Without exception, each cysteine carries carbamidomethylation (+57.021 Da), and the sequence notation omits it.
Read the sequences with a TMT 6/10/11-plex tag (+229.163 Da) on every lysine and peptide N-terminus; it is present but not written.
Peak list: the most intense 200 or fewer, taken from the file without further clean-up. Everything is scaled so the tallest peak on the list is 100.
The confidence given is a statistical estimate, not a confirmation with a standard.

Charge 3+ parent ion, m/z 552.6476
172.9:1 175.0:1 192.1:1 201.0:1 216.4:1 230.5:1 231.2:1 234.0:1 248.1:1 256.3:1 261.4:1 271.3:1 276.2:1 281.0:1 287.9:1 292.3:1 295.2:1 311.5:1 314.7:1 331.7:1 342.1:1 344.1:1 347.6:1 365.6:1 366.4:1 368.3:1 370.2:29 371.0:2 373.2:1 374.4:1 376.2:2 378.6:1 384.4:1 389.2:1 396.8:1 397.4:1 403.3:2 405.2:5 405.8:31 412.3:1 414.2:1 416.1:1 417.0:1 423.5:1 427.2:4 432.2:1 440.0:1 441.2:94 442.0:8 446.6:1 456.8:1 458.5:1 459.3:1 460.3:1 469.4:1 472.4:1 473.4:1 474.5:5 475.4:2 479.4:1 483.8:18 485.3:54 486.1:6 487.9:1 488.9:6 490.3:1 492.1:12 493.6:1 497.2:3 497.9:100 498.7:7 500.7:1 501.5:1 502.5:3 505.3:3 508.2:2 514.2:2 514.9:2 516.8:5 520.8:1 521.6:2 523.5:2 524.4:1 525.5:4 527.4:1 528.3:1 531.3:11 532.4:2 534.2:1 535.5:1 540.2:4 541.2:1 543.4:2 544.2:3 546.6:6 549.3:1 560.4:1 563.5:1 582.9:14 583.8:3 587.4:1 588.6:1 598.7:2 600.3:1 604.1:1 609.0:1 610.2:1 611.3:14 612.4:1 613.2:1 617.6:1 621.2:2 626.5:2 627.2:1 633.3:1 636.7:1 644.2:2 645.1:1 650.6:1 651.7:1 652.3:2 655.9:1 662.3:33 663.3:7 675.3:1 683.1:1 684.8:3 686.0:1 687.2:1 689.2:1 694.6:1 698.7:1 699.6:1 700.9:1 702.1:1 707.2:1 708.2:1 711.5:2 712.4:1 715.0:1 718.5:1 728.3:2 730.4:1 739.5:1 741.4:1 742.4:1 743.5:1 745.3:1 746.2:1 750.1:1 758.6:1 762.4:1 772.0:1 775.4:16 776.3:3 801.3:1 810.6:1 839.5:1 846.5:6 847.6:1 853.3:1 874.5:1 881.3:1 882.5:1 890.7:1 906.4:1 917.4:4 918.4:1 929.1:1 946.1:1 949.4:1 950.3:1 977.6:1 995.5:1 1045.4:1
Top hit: LMHQAALLGGM[+15.9949]IR (confidence 0.99)
Mass error: -0.3 ppm
Bond coverage: 7 of 12
Protein: Thioredoxin reductase 2, mitochondrial (Txnrd2, Q9JLT4)
Neutral mass: 1654.921 Da
Stretches of unproven order: L1-H3, L8-G9, G10-M11, I12-R13
Assignments: 497.9 b7 2+ | 441.2 b6 2+ | 662.3 y6 | 405.8 b5 2+ | 370.2 b4 2+ | 775.4 y7 | 611.3 b3 or b10 2+ | 582.9 b9 2+ | 492.1 y4 | 531.3 y5-H2O | 663.3 y6 isotope | 846.5 y8 | 488.9 b7-H2O 2+ | 917.4 y9 | 684.8 b11 2+ | 776.3 y7 isotope | 523.5 y10 2+ | 532.4 y5-H2O isotope | 847.6 y8 isotope | 918.4 y9 isotope

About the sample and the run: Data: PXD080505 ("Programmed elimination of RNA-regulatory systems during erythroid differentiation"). Organisms in this study: Homo sapiens and Mus musculus. The study asks how the CTLH (GID) ubiquitin ligase complex, directed by YPEL5, eliminates RNA-regulatory proteins during late erythropoiesis. These runs are the 12 basic reversed-phase fractions of one TMT-multiplexed proteomics experiment on sorted blood reticulocytes, apparently comparing mice deficient in UBE2H or MAEA (CTLH pathway components) with controls. The peptides come from proteins digested with trypsin. Fragmentation type: CID. Fragment masses are of low resolution, good to about 0.5 m/z.